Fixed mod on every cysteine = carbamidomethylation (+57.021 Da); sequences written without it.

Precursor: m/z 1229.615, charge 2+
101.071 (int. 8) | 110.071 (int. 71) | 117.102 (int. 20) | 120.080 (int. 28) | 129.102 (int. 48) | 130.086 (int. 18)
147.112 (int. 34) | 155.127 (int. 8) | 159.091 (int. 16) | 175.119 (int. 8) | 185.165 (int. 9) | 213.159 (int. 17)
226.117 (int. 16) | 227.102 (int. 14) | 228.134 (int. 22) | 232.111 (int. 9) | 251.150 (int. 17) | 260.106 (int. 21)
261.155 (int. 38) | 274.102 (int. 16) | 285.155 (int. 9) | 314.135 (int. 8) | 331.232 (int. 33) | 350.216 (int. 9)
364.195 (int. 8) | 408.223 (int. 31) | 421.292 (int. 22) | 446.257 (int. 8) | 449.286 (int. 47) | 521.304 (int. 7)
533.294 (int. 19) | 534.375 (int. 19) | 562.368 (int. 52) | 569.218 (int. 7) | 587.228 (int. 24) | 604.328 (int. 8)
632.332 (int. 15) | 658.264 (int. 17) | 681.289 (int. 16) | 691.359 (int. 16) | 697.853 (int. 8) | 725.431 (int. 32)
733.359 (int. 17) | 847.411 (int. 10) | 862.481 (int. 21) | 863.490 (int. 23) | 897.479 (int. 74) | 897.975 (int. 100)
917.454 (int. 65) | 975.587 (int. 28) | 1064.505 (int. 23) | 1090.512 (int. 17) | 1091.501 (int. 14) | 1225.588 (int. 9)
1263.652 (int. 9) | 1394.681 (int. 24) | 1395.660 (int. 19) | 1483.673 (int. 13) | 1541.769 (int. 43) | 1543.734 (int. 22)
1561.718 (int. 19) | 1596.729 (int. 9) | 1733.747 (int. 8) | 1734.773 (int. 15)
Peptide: LVVHLYHLCQMFPESASDAIK - 99%
PTMs: only the fixed ones
Calculated mass: 2457.2185 Da
Backbone bonds with an ion: 14 of 20
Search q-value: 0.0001
Neutral mass: 2457.215 Da
Residues the ladder does not order: L1-V2, V3-H4, L8-Q10, P13-E14, A19-I20
Explained peaks:
101.071 (int. 8) <Q immonium> | 110.071 (int. 71) <H immonium> | 117.102 (int. 20) <?> | 120.080 (int. 28) <F immonium> | 129.102 (int. 48) <y1-H2O> | 130.086 (int. 18) <y1-NH3>
147.112 (int. 34) <y1> | 155.127 (int. 8) <?> | 159.091 (int. 16) <?> | 175.119 (int. 8) <?> | 185.165 (int. 9) <a2> | 213.159 (int. 17) <b2>
226.117 (int. 16) <?> | 227.102 (int. 14) <PE internal> | 228.134 (int. 22) <?> | 232.111 (int. 9) <QM-CO internal> | 251.150 (int. 17) <HL internal> | 260.106 (int. 21) <QM internal>
261.155 (int. 38) <?> | 274.102 (int. 16) <ASD internal> | 285.155 (int. 9) <?> | 314.135 (int. 8) <PES internal> | 331.232 (int. 33) <y3> | 350.216 (int. 9) <VHL internal>
364.195 (int. 8) <?> | 408.223 (int. 31) <?> | 421.292 (int. 22) <a4> | 446.257 (int. 8) <y4> | 449.286 (int. 47) <b4> | 521.304 (int. 7) <?>
533.294 (int. 19) <y5> | 534.375 (int. 19) <a5> | 562.368 (int. 52) <b5> | 569.218 (int. 7) <?> | 587.228 (int. 24) <PESASD internal> | 604.328 (int. 8) <y6>
632.332 (int. 15) <b10^2+> | 658.264 (int. 17) <?> | 681.289 (int. 16) <?> | 691.359 (int. 16) <y7> | 697.853 (int. 8) <b11^2+> | 725.431 (int. 32) <b6>
733.359 (int. 17) <?> | 847.411 (int. 10) <?> | 862.481 (int. 21) <b7> | 863.490 (int. 23) <b7 M+1> | 897.479 (int. 74) <?> | 897.975 (int. 100) <?>
917.454 (int. 65) <y9> | 975.587 (int. 28) <?> | 1064.505 (int. 23) <?> | 1090.512 (int. 17) <?> | 1091.501 (int. 14) <b19-NH3^2+> | 1225.588 (int. 9) <?>
1263.652 (int. 9) <b10> | 1394.681 (int. 24) <?> | 1395.660 (int. 19) <?> | 1483.673 (int. 13) <?> | 1541.769 (int. 43) <b12> | 1543.734 (int. 22) <?>
1561.718 (int. 19) <?> | 1596.729 (int. 9) <y14> | 1733.747 (int. 8) <?> | 1734.773 (int. 15) <?>

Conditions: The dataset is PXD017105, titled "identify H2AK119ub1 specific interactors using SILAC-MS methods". Organism: Homo sapiens. The sample: strain: HEK293T; material: nuclear extract pull-down; extract: mononucleosome pull-down, in-gel digest; bait: H2AK119ub1 mononucleosome and unmodified H2A mononucleosome mixed. Cleaved with trypsin. Peptides were fragmented with HCD and the spectra were recorded on Q Exactive.